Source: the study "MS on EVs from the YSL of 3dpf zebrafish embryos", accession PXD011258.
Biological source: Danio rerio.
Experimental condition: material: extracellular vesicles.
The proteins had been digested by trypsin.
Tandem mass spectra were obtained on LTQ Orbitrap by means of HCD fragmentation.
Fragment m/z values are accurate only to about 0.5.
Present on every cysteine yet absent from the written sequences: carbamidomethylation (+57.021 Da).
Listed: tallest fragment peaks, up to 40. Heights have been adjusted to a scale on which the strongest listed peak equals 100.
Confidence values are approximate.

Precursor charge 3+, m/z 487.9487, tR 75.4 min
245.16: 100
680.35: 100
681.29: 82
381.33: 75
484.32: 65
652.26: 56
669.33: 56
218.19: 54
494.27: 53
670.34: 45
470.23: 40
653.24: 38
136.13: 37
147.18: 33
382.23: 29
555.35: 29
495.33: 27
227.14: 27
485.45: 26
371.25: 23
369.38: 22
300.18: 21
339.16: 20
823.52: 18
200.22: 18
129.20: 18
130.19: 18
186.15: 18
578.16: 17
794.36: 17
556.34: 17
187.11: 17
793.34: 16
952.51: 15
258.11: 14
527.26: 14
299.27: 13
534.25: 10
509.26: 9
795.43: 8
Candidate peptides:
* KELIANLGEIYAK [0.99]
Mods: none | Formula: C67H112N16O20 | Calculated monoisotopic mass: 1460.8239 Da | Precursor error: +0.3 ppm | Cleavages seen: 10 of 12 | Protein match: EH domain-containing protein 1 (ehd1b, Q66HW2) | Position in protein: 328-340 | Observed mass: 1460.824 Da | Residues the ladder does not order: K1-E2, G8-E9
Matched peaks: 680.35 y6, 381.33 y3, 484.32 b4, 669.33 b6, 218.19 y2, 494.27 y4, 136.13 immonium Y, 147.18 y1, 555.35 b5, 485.45 b4 iso1, 371.25 b3, 200.22 y2-H2O, 129.20 y1-H2O, 186.15 b3++, 793.34 y7, 258.11 b2